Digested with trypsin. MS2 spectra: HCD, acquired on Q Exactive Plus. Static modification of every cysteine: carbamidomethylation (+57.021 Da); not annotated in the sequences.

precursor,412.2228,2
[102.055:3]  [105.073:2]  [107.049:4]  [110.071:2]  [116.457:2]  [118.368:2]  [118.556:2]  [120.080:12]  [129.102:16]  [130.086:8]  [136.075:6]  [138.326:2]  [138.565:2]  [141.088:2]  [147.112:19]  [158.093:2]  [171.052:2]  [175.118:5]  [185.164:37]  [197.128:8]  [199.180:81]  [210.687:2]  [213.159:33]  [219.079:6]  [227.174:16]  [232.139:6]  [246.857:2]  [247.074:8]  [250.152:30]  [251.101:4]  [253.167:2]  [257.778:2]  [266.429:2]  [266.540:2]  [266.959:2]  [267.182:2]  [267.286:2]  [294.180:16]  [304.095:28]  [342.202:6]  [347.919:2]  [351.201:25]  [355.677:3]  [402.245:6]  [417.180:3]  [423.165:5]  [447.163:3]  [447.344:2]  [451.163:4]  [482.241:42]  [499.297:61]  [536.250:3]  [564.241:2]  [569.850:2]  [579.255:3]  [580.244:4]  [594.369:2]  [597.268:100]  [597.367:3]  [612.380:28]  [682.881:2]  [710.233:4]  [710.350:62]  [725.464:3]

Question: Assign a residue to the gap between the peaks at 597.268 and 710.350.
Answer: The spacing of 113.082 matches leucine or isoleucine (L/I), whose residue mass is 113.084.

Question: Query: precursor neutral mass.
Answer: 822.431 Da; that is (m/z − 1.00728) times 2.

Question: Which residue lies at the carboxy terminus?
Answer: K = lysine.

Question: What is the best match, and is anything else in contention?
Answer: LLDMGFK
Confidence: 99%

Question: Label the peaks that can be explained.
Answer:
- 120.08: imm F
- 129.10: y1-H2O
- 130.09: y1-NH3
- 147.11: y1
- 199.18: a2
- 219.08: internal DM-CO
- 227.17: b2
- 247.07: internal DM
- 294.18: y2
- 304.10: internal DMG
- 342.20: b3
- 351.20: y3
- 355.68: y6++
- 417.18: internal LDMG
- 451.16: internal DMGF
- 482.24: y4
- 579.26: y5-H2O
- 580.24: y5-NH3
- 597.27: y5
- 710.35: y6
Looks chimeric with: VILPGLGR (2+, m/z 412.77): y1 175.12, b2 213.16, y2 232.14, y4 402.25, y5 499.30, y6 612.38, y7 725.46